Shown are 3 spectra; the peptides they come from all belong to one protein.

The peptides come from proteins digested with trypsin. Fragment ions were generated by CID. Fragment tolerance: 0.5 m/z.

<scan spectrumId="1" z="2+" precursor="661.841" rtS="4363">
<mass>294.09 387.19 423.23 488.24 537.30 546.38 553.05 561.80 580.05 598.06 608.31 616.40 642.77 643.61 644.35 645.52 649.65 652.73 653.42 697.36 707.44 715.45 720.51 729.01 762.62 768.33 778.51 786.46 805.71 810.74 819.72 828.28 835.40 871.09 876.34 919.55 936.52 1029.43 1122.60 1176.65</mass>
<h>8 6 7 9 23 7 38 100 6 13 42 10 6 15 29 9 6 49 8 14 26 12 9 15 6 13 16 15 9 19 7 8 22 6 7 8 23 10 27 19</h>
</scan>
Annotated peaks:
| m/z | ion |
|---|---|
| 294.09 | y2 +FK |
| 423.23 | y3 +E |
| 537.30 | y4 +N |
| 608.31 | y5 +A |
| 707.44 | y6 +V |
| 835.40 | y7 +Q |
| 936.52 | y8 +T |
| 1122.60 | y9 +W |
| 561.80 | y9++ |
| 387.19 | b3 +SIW |
| 488.24 | b4 +T |
| 616.40 | b5 +Q |
| 715.45 | b6 +V |
| 786.46 | b7 +A |
| 1029.43 | b9 +NE |
| 1176.65 | b10 +F |
| 919.55 | y8-NH3 |
| 553.05 | y9-H2O++ |
| 697.36 | b6-H2O |
| 652.73 | parent-H2O++ |
Call: SIWTQVANEFK (firm, 99%)

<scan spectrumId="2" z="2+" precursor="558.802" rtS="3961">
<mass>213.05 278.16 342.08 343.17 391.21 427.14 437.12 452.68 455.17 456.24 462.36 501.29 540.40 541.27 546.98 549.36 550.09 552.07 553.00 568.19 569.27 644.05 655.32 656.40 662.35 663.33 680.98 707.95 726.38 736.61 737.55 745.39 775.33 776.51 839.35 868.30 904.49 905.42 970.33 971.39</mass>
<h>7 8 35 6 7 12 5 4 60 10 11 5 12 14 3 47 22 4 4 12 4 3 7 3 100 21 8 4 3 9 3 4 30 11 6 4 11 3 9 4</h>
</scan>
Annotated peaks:
| m/z | ion |
|---|---|
| 278.16 | y2 +MK |
| 391.21 | y3 +I |
| 462.36 | y4 +A |
| 549.36 | y5 +S |
| 662.35 | y6 +I |
| 775.33 | y7 +I |
| 904.49 | y8 +E |
| 452.68 | y8++ |
| 501.29 | y9++ +P |
| 213.05 | b2 +DP |
| 342.08 | b3 +E |
| 455.17 | b4 +I |
| 568.19 | b5 +I |
| 655.32 | b6 +S |
| 726.38 | b7 +A |
| 839.35 | b8 +I |
| 970.33 | b9 +M |
| 437.12 | b4-H2O |
| 427.14 | a4 |
| 550.09 | parent-H2O++ |
| 456.24 | b4 isotope |
| 569.27 | b5 isotope |
| 656.40 | b6 isotope |
| 663.33 | y6 isotope |
| 776.51 | y7 isotope |
| 905.42 | y8 isotope |
| 971.39 | b9 isotope |
Call: DPEIISAIMK (firm, 99%)

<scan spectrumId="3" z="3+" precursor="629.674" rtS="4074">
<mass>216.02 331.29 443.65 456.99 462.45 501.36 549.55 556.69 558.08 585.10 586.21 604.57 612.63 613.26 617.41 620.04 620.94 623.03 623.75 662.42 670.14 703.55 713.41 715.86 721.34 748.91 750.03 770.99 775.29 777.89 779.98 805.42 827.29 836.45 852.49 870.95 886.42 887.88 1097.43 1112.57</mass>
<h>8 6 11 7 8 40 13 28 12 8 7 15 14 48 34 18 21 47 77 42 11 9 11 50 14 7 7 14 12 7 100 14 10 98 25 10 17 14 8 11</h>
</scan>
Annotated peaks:
| m/z | ion |
|---|---|
| 462.45 | y4 |
| 662.42 | y6 +IS |
| 775.29 | y7 +I |
| 501.36 | y9++ +PE |
| 623.03 | y11++ +KD |
| 715.86 | y12++ +W |
| 779.98 | y13++ +Q |
| 836.45 | y14++ +L |
| 216.02 | b2 +NT |
| 886.42 | b7 |
| 1112.57 | b9 +PE |
| 556.69 | b9++ |
| 613.26 | b10++ +I |
| 670.14 | b11++ +I |
| 713.41 | b12++ +S |
| 748.91 | b13++ +A |
| 805.42 | b14++ +I |
| 870.95 | b15++ +M |
| 770.99 | y13-H2O++ |
| 604.57 | b10-H2O++ |
| 443.65 | b7++ or y8-H2O++ |
| 623.75 | parent-H2O+++ |
Call: NTLQWKDPEIISAIMK (firm, 99%)

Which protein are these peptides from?
Endoglucanase (SAMN02745229_01123, A0A1M5WR76, Butyrivibrio fibrisolvens).

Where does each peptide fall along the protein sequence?
SIWTQVANEFK (169-179), NTLQWKDPEIISAIMK (381-396), DPEIISAIMK (387-396).

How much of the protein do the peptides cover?
They cover 5% of the protein, 27 of its 534 residues.